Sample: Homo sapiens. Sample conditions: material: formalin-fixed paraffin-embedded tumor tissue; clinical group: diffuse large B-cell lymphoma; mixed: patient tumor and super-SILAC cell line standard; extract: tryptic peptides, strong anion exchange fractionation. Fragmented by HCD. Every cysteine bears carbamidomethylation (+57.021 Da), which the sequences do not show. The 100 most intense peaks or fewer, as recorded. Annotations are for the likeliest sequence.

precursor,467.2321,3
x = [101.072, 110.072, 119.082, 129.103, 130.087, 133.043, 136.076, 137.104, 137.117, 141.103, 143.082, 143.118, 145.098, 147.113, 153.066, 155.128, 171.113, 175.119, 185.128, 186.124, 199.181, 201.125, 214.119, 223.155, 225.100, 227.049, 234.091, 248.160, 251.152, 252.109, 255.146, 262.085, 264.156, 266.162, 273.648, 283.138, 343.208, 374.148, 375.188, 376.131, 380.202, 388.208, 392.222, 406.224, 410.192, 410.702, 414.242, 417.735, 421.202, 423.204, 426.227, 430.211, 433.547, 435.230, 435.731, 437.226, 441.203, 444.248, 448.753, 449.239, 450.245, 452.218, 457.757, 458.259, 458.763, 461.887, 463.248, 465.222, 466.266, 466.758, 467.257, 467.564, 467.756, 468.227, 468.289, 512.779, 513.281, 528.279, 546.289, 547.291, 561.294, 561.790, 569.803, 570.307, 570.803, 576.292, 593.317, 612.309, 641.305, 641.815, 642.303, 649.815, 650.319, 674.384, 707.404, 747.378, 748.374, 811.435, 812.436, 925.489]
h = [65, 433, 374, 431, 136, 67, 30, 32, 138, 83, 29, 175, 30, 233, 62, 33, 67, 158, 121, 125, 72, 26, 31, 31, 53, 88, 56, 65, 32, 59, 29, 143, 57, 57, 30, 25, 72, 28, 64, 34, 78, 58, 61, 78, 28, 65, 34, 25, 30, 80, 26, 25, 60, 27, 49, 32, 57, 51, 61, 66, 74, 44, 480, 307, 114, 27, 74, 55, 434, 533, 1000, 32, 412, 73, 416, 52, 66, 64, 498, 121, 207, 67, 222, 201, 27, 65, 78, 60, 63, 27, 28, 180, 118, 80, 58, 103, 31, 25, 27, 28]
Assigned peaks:
| m/z | ion |
|---|---|
| 147.113 | y1 +K |
| 248.160 | y2 +T |
| 449.239 | y4 +SN |
| 546.289 | y5 +P |
| 273.648 | y5 2+ |
| 674.384 | y6 +K |
| 811.435 | y7 +H |
| 406.224 | y7 2+ |
| 925.489 | y8 +N |
| 463.248 | y8 2+ |
| 512.779 | y9 2+ +V |
| 569.803 | y10 2+ +N |
| 380.202 | y10 3+ |
| 649.815 | y11 2+ +C |
| 433.547 | y11 3+ |
| 262.085 | b2 +TC |
| 376.131 | b3 +N |
| 129.103 | y1-H2O |
| 130.087 | y1-NH3 |
| 528.279 | y5-H2O |
| 561.294 | y10-NH3 2+ |
| 641.305 | y11-NH3 2+ |
| 234.091 | a2 |
| 374.148 | int. CNV |
| 450.245 | int. HKPS |
| 465.222 | int. NVNH |
| 110.072 | Imm-H |
| 133.043 | Imm-C(cam) |
| 513.281 | y9 2+ M+1 |
| 547.291 | y5 M+1 |
| 570.307 | y10 2+ M+1 |
| 570.803 | y10 2+ M+2 |
| 650.319 | y11 2+ M+1 |
Peptide call: TCNVNHKPSNTK (99%)
Modified residues: only the fixed ones | Formula: C56H94N20O20S | Cleavages seen: 10 of 11 | Measured neutral mass: 1398.674 Da | Residues whose order the peaks leave open: S9-N10